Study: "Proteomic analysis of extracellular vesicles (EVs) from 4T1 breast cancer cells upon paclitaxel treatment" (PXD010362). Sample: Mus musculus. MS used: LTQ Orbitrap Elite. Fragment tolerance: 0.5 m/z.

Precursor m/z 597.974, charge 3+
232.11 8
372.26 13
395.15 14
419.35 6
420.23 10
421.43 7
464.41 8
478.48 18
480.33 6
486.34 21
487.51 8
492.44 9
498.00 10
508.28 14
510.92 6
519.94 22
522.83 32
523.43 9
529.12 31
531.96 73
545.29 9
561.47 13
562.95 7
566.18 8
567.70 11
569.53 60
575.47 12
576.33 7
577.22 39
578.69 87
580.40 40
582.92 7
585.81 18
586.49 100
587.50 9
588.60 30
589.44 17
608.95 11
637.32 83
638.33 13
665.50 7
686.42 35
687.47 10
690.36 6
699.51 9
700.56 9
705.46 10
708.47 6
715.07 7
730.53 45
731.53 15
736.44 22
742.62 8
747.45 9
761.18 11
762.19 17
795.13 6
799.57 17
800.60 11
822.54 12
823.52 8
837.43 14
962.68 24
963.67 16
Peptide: LRPLSYPQTVGDTC(+57.02)GK (prob. 0.99)
Modifications: carbamidomethylation on C14
Elemental formula: C77H126N22O25S
Calculated monoisotopic mass: 1790.8985 Da
Explained intensity: 47%
Backbone bonds with an ion: 9 of 15
Assigned peaks: 578.69 -> b10++ | 637.32 -> y6+ | 531.96 -> y10++ | 569.53 -> b10-H2O++ | 730.53 -> b6+ | 580.40 -> y5+ | 529.12 -> b9++ | 519.94 -> b9-H2O++ | 736.44 -> y7+ | 478.48 -> b8++ | 799.57 -> a7+ | 762.19 -> y14++ | 731.53 -> b6+ isotope | 837.43 -> y8+ | 638.33 -> y6+ isotope | 715.07 -> b13++ | 419.35 -> y8++ | 795.13 -> b14++ | 480.33 -> b4+